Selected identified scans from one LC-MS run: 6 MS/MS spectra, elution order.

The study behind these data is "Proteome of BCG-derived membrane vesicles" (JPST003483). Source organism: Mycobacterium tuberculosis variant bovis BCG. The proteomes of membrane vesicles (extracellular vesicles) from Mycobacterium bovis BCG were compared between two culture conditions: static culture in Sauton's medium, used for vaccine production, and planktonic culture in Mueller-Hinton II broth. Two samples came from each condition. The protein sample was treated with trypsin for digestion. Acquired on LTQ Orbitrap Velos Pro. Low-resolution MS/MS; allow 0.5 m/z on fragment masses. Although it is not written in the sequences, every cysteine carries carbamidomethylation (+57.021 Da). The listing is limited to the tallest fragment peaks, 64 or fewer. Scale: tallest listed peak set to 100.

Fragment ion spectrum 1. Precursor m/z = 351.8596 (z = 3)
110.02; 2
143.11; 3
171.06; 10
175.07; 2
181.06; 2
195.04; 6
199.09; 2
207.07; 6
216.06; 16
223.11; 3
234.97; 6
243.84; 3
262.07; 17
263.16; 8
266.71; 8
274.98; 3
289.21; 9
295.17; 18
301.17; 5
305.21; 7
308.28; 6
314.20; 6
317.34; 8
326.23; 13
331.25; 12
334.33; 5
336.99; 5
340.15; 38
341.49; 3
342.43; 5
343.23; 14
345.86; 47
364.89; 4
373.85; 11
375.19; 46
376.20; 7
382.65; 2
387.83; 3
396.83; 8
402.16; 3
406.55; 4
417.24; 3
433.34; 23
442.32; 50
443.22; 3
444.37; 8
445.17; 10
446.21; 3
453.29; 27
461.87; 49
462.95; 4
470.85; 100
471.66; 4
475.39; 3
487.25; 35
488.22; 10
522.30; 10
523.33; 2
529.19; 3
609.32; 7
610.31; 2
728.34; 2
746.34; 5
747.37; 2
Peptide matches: {"LGHHSFLSR": "very strong, 99%"}
Interpreted peaks: immonium H = 110.02; a2 = 143.11; b2 = 171.06; y1 = 175.07; b4(2+) = 223.11; y2 = 262.07; b5(2+) = 266.71; y7(3+) = 295.17; y5(2+) = 305.21; b6-H2O(2+) = 331.25; b6(2+) = 340.15; precursor-H2O(3+) = 345.86; y6(2+) = 373.85; y3 = 375.19; y3 iso1 = 376.20; b7(2+) = 396.83; y7-H2O(2+) = 433.34; y7(2+) = 442.32; b4 = 445.17; b4 iso1 = 446.21; y8-H2O(2+) = 461.87; y8(2+) = 470.85; y4 = 522.30; y4 iso1 = 523.33; y5 = 609.32; y5 iso1 = 610.31; y6-H2O = 728.34; y6 = 746.34; y6 iso1 = 747.37

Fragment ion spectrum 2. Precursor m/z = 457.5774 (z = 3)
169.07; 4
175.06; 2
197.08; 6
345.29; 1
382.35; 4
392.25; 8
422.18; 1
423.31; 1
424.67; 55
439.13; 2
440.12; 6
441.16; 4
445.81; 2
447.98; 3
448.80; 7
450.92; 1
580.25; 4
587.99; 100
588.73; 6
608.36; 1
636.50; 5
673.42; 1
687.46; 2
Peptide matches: {"VPPQADTFSRPR": "very strong, 99%"}
Interpreted peaks: a2 = 169.07; b2 = 197.08; y6(2+) = 382.35; b4 = 422.18; y11(3+) = 424.67; y10(2+) = 587.99; y11(2+) = 636.50

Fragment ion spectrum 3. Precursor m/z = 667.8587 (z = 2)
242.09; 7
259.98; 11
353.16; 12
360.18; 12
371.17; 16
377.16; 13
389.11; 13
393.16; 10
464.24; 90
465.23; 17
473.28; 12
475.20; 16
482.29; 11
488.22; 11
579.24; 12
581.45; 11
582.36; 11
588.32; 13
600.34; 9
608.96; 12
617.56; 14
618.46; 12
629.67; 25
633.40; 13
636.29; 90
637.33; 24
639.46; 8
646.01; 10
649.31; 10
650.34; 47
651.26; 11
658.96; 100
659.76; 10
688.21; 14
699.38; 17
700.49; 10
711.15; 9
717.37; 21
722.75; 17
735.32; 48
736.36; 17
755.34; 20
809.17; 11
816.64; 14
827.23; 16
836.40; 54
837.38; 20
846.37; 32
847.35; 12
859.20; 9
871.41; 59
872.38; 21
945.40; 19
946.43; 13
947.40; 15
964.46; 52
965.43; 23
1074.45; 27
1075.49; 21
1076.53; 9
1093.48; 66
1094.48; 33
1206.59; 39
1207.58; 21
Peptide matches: {"KLEQTVGDAFAR": "very strong, 99%"}
Interpreted peaks: b2 = 242.09; b3-H2O = 353.16; b3 = 371.17; y3 = 393.16; y4 = 464.24; y4 iso1 = 465.23; b4-NH3 = 482.29; y5 = 579.24; b5 = 600.34; y6 = 636.29; y6 iso1 = 637.33; precursor-H2O(2+) = 658.96; b6 = 699.38; b6 iso1 = 700.49; y7-H2O = 717.37; y7 = 735.32; y7 iso1 = 736.36; y8 = 836.40; y8 iso1 = 837.38; b8 = 871.41; b8 iso1 = 872.38; y9-NH3 = 947.40; y9 = 964.46; y9 iso1 = 965.43; y10 = 1093.48; y10 iso1 = 1094.48; y11 = 1206.59; y11 iso1 = 1207.58

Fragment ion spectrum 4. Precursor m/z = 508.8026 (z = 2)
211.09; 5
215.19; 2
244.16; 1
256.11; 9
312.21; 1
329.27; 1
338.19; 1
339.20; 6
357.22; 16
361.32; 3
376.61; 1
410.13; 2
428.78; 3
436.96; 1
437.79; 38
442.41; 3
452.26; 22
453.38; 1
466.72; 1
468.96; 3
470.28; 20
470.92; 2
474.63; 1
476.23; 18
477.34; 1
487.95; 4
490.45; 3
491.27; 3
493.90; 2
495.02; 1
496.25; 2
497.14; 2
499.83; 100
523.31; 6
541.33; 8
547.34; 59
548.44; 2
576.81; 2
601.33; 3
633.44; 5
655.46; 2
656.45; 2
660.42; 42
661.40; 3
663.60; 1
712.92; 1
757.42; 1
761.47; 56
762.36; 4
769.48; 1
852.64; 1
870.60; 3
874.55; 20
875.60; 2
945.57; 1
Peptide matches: {"AALTIADTLK": "very strong, 99%"}
Interpreted peaks: b3 = 256.11; b4-H2O = 339.20; b4 = 357.22; y3 = 361.32; y8-H2O(2+) = 428.78; y8(2+) = 437.79; a5 = 442.41; b5-H2O = 452.26; b5-H2O iso1 = 453.38; b5 = 470.28; y4 = 476.23; y4 iso1 = 477.34; precursor-H2O(2+) = 499.83; b6-H2O = 523.31; b6 = 541.33; y5 = 547.34; y5 iso1 = 548.44; b7 = 656.45; y6 = 660.42; y6 iso1 = 661.40; y7 = 761.47; y7 iso1 = 762.36; b9 = 870.60; y8 = 874.55; y8 iso1 = 875.60

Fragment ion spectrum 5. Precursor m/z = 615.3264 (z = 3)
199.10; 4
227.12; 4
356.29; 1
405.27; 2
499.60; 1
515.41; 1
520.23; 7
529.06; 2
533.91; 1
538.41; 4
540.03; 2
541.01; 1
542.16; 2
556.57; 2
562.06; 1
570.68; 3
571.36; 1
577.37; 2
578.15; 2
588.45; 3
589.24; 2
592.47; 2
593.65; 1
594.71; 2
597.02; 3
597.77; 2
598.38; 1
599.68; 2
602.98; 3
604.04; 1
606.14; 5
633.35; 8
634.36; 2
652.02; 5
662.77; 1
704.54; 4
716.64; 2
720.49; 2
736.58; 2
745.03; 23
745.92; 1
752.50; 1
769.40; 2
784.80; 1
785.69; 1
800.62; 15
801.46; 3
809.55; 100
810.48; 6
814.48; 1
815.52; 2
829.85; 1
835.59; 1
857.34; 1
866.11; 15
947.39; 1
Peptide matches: {"ILEGENLKDQALDMVR": "very strong, 99%"}
Interpreted peaks: a2 = 199.10; b2 = 227.12; y4 = 520.23; y9(2+) = 538.41; b10(2+) = 570.68; y5 = 633.35; y5 iso1 = 634.36; y11(2+) = 652.02; y6 = 704.54; y12(2+) = 716.64; y13(2+) = 745.03; b7 = 769.40; y14-H2O(2+) = 800.62; y14(2+) = 809.55; y15(2+) = 866.11

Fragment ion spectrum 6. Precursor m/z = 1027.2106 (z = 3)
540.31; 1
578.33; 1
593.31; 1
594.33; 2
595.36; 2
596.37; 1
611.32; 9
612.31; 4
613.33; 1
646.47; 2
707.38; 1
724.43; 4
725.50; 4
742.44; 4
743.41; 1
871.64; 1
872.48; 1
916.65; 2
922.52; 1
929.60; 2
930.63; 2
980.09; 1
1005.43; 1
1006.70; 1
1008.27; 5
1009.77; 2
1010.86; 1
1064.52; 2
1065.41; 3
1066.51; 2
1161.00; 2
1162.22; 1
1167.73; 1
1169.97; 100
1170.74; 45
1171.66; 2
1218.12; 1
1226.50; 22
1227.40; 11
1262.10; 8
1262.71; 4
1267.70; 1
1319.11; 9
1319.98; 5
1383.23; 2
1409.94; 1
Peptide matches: {"ESVQNAIPILGAFVTSSVVTHPADGTVELK": "strong, 90%"}
Interpreted peaks: b6-H2O = 611.32; b7-H2O = 724.43; b7 = 742.44; b7 iso1 = 743.41; y9 = 929.60; y20(2+) = 1008.27; b10 = 1065.41; y23(2+) = 1169.97; y24(2+) = 1226.50; y25(2+) = 1262.10; y26(2+) = 1319.11